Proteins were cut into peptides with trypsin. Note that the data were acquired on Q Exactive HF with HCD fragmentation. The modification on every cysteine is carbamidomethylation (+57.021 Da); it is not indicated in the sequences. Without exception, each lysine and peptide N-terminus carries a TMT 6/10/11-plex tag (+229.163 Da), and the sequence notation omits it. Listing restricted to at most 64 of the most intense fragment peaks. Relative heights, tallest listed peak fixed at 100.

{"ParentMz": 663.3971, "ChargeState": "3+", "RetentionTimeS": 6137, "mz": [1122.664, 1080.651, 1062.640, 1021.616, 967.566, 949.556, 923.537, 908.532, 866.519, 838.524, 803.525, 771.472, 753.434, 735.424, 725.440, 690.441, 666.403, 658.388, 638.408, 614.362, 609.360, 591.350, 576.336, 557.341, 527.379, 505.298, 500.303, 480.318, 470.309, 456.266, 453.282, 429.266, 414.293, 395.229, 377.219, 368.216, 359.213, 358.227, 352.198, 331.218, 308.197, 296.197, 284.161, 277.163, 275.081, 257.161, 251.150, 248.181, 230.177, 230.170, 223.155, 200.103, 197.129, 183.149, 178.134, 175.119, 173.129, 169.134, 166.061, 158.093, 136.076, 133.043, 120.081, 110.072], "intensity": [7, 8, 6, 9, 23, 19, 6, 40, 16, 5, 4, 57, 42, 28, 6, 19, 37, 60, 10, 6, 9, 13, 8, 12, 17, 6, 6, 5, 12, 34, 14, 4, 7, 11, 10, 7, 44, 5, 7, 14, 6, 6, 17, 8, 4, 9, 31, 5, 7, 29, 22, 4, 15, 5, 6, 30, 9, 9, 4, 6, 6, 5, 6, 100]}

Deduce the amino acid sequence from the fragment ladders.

Taking the precursor at m/z 663.3971 with its charge of 3+, we get a neutral mass of 1987.169 Da.

The y ladder begins at 19.018 (water plus a proton) and is read from the C-terminus:
y1 175.119: +156.101 = R
y 470.309: +295.190 = an unread stretch
y 557.341: +87.032 = S
y 658.388: +101.047 = T
y 771.472: +113.084 = L/I
y 908.532: +137.060 = H
y 1021.616: +113.084 = L/I
y 1122.664: +101.048 = T
Intact peptide (MH+) less the final y ion: 865.51 = an unread stretch

b ions read from the N-terminal end; the starting point is a proton (1.007):
b1 359.213: +358.206 = E with the terminal +229.16
b2 456.266: +97.053 = P
b4 666.403: +210.137 = maybe L/I + P; order not shown
b5 753.434: +87.031 = S
b6 866.519: +113.085 = L/I
b7 967.566: +101.047 = T
b8 1080.651: +113.085 = L/I

Reading, N- to C-terminus: EP{210.137}SLTLHLTS{295.190}R (unresolved stretches are given as masses). Leu and Ile weigh the same, so both are written L.

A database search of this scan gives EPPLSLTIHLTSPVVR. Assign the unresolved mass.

PL weighs 210.137, for the gap of 210.137.
PVV weighs 295.190, for the gap of 295.190.
Total: 1987.167 Da calculated, 1987.169 Da from the precursor.

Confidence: near certain
Fragment annotation:
m/z 110.072: imm H
m/z 658.388: y6
m/z 771.472: y7
m/z 359.213: b1
m/z 753.434: b5
m/z 908.532: y8
m/z 666.403: b4
m/z 456.266: b2
m/z 251.150: int. IH
m/z 175.119: y1
m/z 230.170: intact tag
m/z 735.424: b5-H2O
m/z 967.566: b7
m/z 223.155: int. IH-CO
m/z 949.556: b7-H2O
m/z 284.161: int. SPV
m/z 866.519: b6
m/z 197.129: int. PV
m/z 453.282: y4-NH3
m/z 331.218: a1
m/z 557.341: y5
m/z 470.309: y4
m/z 395.229: int. PPLS
m/z 638.408: a4
m/z 1021.616: y9
m/z 169.134: int. PV-CO
m/z 257.161: y2-NH3
m/z 609.360: b9++
m/z 1080.651: b8
m/z 1122.664: y10
m/z 352.198: int. TIH
m/z 158.093: y1-NH3
m/z 725.440: a5
m/z 308.197: int. PPL
m/z 296.197: int. PVV
m/z 1062.640: b8-H2O
m/z 838.524: a6